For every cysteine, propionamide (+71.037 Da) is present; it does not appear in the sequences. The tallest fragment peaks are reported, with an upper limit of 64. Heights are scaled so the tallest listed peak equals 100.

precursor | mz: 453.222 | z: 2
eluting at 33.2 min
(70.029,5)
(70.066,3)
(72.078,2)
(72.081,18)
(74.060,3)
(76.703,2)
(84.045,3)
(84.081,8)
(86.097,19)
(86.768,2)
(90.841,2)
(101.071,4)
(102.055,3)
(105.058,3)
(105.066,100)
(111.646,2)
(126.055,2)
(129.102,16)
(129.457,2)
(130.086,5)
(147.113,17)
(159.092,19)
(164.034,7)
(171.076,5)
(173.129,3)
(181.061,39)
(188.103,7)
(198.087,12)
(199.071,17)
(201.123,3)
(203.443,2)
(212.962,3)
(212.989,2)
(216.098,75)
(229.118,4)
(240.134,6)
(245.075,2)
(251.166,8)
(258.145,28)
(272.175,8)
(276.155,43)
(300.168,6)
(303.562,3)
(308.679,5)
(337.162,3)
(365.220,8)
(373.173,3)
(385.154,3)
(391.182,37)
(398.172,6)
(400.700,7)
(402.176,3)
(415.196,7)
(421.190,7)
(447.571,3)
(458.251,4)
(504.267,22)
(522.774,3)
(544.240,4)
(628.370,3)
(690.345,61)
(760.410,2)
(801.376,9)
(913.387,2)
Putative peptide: SQWLDEK
Assignment confidence: moderate
Peak assignments: 84.045 is imm. E-H2O, 84.081 is imm. K-NH3, 86.097 is imm. L/I, 101.071 is imm. Q, 102.055 is imm. E, 129.102 is y1-H2O, 130.086 is y1-NH3, 147.113 is y1, 159.092 is imm. W, 188.103 is a2, 198.087 is b2-H2O, 199.071 is b2-NH3, 201.123 is internal-LD-CO, 216.098 is b2, 229.118 is internal-LD, 245.075 is internal-DE, 258.145 is y2-H2O, 272.175 is internal-WL-CO, 276.155 is y2, 300.168 is internal-WL, 337.162 is y5-NH3 2+, 373.173 is y3-H2O, 385.154 is b3-NH3, 391.182 is y3, 400.700 is y6-H2O 2+, 402.176 is b3, 415.196 is internal-WLD, 504.267 is y4, 544.240 is internal-WLDE, 690.345 is y5, 801.376 is y6-NH3

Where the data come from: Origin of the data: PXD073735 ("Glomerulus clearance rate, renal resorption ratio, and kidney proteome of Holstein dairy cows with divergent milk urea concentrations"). Species: Bos taurus. The sample: strain: German Holstein; material: kidney cortex and medulla; medium: total mixed ration, 15% crude protein. The proteins had been digested by trypsin. For these measurements the instrument was Q Exactive HF.